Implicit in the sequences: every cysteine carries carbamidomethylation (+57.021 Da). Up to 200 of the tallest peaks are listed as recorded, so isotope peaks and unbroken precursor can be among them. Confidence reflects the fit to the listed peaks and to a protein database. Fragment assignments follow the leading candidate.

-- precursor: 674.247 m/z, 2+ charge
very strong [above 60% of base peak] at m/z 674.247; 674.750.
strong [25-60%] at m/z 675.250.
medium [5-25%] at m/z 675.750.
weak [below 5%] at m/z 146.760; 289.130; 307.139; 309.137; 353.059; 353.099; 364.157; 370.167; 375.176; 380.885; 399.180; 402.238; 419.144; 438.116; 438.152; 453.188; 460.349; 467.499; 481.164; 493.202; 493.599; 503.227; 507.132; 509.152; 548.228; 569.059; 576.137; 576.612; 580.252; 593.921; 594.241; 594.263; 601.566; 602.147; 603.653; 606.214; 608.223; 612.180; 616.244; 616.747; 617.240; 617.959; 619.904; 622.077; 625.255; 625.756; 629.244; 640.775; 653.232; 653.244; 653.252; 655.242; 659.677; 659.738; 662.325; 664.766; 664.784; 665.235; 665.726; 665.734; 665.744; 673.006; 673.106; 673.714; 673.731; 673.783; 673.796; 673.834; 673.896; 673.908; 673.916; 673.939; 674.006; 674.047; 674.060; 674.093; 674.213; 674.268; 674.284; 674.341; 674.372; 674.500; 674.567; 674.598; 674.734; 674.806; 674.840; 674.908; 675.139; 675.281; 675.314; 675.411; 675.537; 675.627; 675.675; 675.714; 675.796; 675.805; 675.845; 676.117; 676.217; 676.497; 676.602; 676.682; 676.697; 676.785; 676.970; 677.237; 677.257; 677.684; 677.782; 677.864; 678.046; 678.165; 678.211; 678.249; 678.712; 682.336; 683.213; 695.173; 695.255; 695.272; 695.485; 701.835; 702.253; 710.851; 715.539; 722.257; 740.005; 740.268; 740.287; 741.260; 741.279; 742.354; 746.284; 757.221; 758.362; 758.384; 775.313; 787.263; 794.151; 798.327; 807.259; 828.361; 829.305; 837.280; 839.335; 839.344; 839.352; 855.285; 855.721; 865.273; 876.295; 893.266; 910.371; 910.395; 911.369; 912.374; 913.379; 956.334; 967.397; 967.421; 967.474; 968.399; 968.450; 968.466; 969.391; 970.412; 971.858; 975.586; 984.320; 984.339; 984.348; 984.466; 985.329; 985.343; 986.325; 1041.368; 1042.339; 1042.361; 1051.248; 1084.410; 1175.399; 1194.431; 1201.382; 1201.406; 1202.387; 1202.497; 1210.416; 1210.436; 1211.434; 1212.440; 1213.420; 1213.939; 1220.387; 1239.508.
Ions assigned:
y2+ +CK: 307.139
y4+ +EG: 493.202
y5+ +C: 653.244
y6+ +S: 740.268
y7+ +V: 839.335
y8+ +A: 910.371
y9+ +G: 967.397
y10+ +Y(ph): 1210.436
b3+ +HY(ph)G: 438.116
b4+ +A: 509.152
b5+ +V: 608.223
b6+ +S: 695.255
b7+ +C: 855.285
b8+ +E: 984.320
b9+ +G: 1041.368
b10+ +C: 1201.382
y6-H2O+: 722.257
b6-H2O+: 677.237
b7-H2O+: 837.280
b7-H2O++: 419.144
a2+: 353.099
a8+: 956.334
parent-H3PO4++: 625.255
parent-H2O++: 665.235
parent-NH3++: 665.726
parent++: 674.247
internal CEGC: 507.132
parent-H3PO4++ M+1: 625.756
parent-H2O++ M+1: 665.734
y9+ M+1: 968.399
b10+ M+1: 1202.387
y10+ M+1: 1211.434
y10+ M+2: 1212.440
Call: HY(ph)GAVSCEGCK, 0.99
Modifications: phosphorylation on Y2
Formula: C51H79N16O21PS2
Monoisotopic mass: 1346.4785 Da
Explained intensity: 41%
Backbone bonds with an ion: 10 of 10
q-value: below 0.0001
Order not shown by the fragments: none

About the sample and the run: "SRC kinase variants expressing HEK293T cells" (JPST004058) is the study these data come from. Source organism: Homo sapiens. Conditions of this sample: strain: HEK293T; material: cell lysate; extract: TiO2 phosphopeptide enrichment. Proteins were cut into peptides with trypsin.